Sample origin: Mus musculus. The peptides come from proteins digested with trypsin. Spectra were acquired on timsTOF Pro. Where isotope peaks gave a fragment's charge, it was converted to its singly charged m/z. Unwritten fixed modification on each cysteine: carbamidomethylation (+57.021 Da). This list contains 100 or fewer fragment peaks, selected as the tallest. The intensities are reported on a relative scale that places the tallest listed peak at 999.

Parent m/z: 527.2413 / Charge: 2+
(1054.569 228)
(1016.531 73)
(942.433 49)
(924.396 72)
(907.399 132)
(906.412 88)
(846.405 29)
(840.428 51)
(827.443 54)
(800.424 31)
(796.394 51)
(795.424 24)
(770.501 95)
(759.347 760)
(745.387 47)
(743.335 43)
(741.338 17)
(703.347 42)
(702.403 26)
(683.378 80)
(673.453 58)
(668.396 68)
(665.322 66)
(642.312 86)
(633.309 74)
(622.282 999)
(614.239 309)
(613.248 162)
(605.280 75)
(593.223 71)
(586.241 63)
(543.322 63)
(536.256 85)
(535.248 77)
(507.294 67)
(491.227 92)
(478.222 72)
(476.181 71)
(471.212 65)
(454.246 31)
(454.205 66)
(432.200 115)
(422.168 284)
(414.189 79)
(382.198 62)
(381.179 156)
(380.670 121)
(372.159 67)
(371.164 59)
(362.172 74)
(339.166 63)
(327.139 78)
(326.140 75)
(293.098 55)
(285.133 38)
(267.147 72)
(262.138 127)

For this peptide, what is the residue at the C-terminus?
K, lysine.

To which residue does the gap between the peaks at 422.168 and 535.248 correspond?
Spacing 113.080 -> leucine or isoleucine (L/I), residue mass 113.084.

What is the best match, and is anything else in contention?
FFHSLCDK
Estimated confidence: almost certain, 99%
Lower-ranked matches: -

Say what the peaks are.
y5 at 622.28; y6 at 759.35; y3 at 422.17; y2 at 262.14; b3 at 432.20; y7 at 906.41; b3-H2O at 414.19; y4 at 535.25; a2 at 267.15; internal SLCD at 476.18; y6-H2O^2+ at 371.16; internal FH at 285.13; y6-H2O at 741.34

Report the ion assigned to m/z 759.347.
For m/z 759.347, the assignment is y6: the last 6 residues (HSLCDK), charge 1+.

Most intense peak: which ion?
m/z 622.282 represents y5, namely the last 5 residues (SLCDK), charge 1+.